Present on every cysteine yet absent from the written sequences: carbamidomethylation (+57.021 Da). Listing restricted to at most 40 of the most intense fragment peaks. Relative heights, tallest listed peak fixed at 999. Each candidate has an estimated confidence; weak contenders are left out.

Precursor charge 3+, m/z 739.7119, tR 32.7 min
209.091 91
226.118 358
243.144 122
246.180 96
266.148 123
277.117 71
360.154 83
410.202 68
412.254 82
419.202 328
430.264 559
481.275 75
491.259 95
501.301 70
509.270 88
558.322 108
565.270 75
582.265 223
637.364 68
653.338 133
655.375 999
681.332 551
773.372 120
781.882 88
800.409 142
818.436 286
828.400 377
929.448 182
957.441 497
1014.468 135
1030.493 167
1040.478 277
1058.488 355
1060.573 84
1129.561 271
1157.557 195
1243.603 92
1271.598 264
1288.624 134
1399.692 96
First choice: RFDYVFETVNKYPGAPSVK
Certainty: 99%
Elemental formula: C104H153N25O29
Precursor error: -5.7 ppm
Intensity explained: 90%
Bond coverage: 14 of 18
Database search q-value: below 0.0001
Protein's organism: Flavobacterium johnsoniae
What each peak is: 655.375: y7; 430.264: y4; 681.332: b5; 957.441: b7; 828.400: b6; 226.118: int. PGA; 1058.488: b8; 419.202: b3; 818.436: y8; 1040.478: b8-H2O; 1129.561: a9; 1271.598: b10; 582.265: b4; 1157.557: b9; 929.448: a7; 1030.493: a8; 800.409: a6; 653.338: a5; 243.144: int. NK; 773.372: b12-NH3++; 558.322: y6; 1399.692: b11; 246.180: y2; 1243.603: a10; 509.270: int. PGAPSV; 781.882: b12++; 1060.573: y10; 412.254: y4-H2O; 277.117: int. FE; 501.301: y5; 637.364: y7-H2O; 410.202: int. PGAPS

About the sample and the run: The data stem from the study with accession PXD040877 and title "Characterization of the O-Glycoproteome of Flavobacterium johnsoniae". organism=Flavobacterium johnsoniae UW101. Experimental condition: strain: UW101; material: soluble fraction; extract: SDS-PAGE gel bands, trypsin digest. The digesting enzyme was trypsin. Tandem mass spectra were obtained on Orbitrap Fusion Lumos.